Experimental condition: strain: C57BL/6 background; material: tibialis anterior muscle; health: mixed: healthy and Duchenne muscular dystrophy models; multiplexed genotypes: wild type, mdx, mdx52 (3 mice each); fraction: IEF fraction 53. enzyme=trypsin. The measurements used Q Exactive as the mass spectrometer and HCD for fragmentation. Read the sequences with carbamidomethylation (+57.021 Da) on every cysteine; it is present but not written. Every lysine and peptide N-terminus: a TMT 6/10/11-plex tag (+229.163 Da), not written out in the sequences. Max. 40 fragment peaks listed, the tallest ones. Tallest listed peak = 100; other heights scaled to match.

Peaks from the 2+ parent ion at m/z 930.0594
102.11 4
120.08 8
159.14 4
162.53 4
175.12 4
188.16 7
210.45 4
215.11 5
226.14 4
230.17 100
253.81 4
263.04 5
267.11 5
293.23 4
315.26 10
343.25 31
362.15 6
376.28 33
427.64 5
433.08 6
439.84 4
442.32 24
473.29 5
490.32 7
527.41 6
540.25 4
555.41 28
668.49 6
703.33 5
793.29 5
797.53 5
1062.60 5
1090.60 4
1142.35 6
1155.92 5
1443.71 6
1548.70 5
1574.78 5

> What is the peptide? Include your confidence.
  LVLLEGLECINK: 99%

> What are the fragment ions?
230.17 (whole tag); 315.26 (a1); 343.25 (b1); 376.28 (y1); 442.32 (b2); 473.29 (y2-NH3); 490.32 (y2); 527.41 (a3); 555.41 (b3); 668.49 (b4); 797.53 (b5)

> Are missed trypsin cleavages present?
The peptide contains none.

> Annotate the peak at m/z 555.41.
The ion observed at m/z 555.41 is b3. It represents the first 3 residues (LVL), charge 1+.

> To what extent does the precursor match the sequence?
By calculation the m/z is 930.0575, which means an error of +2.1 ppm.